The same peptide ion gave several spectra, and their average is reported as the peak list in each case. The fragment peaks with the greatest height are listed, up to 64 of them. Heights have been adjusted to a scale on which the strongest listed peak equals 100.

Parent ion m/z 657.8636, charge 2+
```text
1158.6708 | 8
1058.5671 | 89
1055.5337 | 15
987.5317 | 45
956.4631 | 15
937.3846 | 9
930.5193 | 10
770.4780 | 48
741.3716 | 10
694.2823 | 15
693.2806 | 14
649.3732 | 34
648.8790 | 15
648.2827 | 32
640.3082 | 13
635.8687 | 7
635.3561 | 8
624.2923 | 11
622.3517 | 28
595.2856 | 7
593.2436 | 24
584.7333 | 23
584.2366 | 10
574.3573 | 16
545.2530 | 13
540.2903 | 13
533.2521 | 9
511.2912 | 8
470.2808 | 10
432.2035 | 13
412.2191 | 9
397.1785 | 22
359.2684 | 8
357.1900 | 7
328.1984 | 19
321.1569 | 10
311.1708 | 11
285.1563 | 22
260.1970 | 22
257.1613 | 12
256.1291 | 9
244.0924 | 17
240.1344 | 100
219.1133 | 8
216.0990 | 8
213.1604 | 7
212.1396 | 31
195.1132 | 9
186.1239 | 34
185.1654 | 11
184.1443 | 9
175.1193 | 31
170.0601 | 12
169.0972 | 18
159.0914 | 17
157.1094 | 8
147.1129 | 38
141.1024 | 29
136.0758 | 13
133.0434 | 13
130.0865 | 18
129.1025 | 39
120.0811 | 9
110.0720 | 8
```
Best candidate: (cam)-AKAGC(cam)PVSQVLK [70%]; or AK(cam)AGC(cam)PVSQVLK [25%]
Species: Escherichia coli
Interpreted peaks (best match): 240.1344 b2-NH3 | 1058.5671 y10 | 770.4780 y7 | 987.5317 y9 | 129.1025 y1-H2O | 147.1129 y1 | 260.1970 y2 | 328.1984 b3 | 130.0865 y1-NH3 | 574.3573 y5 | 1055.5337 b10 | 956.4631 b9 | 545.2530 b5 | 133.0434 immonium C(cam) | 257.1613 b2 | 624.2923 b6-H2O | 185.1654 internal VL-CO | 311.1708 b3-NH3 | 741.3716 b7 | 412.2191 internal PVSQ | 511.2912 internal PVSQV | 216.0990 internal SQ | 359.2684 y3 | 213.1604 internal VL

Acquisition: The sample under study is from Escherichia coli. Ion dissociation was performed by HCD.